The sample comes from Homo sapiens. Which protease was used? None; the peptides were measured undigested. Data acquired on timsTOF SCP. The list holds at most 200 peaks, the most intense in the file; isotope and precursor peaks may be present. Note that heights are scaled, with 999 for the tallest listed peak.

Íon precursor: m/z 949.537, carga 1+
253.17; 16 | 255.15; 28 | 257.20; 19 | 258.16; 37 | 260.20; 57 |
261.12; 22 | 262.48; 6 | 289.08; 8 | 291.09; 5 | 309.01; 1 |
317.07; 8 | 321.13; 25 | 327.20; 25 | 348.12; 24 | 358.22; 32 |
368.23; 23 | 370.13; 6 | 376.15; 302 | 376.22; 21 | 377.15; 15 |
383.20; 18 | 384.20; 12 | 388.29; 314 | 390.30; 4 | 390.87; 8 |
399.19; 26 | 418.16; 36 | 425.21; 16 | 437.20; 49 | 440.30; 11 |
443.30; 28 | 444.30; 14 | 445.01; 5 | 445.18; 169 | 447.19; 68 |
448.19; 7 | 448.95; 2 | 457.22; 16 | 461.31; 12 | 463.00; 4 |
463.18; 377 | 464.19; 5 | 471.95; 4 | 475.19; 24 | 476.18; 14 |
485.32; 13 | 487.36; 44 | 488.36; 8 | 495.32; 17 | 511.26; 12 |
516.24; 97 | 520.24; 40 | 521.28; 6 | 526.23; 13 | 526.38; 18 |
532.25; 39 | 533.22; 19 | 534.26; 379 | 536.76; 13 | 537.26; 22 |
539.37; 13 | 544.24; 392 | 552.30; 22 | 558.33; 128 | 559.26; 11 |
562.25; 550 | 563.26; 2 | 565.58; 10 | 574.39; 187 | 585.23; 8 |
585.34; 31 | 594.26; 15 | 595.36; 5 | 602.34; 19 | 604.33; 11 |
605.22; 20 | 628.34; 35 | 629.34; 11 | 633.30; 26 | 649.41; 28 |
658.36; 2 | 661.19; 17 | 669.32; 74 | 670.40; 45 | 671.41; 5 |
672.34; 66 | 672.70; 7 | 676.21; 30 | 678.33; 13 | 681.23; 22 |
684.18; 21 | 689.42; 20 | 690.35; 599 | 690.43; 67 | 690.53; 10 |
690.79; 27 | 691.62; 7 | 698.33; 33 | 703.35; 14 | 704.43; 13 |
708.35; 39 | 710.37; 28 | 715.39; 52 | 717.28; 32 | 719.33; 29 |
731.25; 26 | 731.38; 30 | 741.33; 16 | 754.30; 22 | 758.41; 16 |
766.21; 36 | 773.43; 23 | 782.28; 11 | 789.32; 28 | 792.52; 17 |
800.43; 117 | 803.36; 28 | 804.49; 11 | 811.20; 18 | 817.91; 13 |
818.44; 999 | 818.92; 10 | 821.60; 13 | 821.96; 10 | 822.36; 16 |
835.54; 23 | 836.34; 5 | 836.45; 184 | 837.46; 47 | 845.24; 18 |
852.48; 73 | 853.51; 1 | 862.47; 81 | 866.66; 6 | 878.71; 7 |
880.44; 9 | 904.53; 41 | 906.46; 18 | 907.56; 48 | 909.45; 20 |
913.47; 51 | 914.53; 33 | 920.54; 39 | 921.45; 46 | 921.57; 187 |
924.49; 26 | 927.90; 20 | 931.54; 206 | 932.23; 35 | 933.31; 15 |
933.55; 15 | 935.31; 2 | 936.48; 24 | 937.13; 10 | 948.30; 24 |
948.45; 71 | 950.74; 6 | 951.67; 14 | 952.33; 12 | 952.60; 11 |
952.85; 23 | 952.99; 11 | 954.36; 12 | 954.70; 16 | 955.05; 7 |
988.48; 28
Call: PYDSVKKI, high, 99%
Elemental formula: C44H72N10O13
Calculated monoisotopic mass: 948.5280 Da
Cleavages seen: 7 of 7
Protein match: Ubiquitin D (UBD, O15205)
Organism: Homo sapiens
Neutral mass: 948.530 Da
Matched peaks: 260.20 y2, 388.29 y3, 487.36 y4, 574.39 y5, 689.42 y6, 852.48 y7, 261.12 b2, 376.15 b3, 463.18 b4, 562.25 b5, 690.35 b6, 818.44 b7, 671.41 y6-H2O, 445.18 b4-H2O, 544.24 b5-H2O, 672.34 b6-H2O, 800.43 b7-H2O, 534.26 a5, 931.54 precursor-H2O, 257.20 int KK, 443.30 int SVKK, 377.15 b3 isotope, 444.30 int SVKK isotope, 464.19 b4 isotope, 488.36 y4 isotope, 563.26 b5 isotope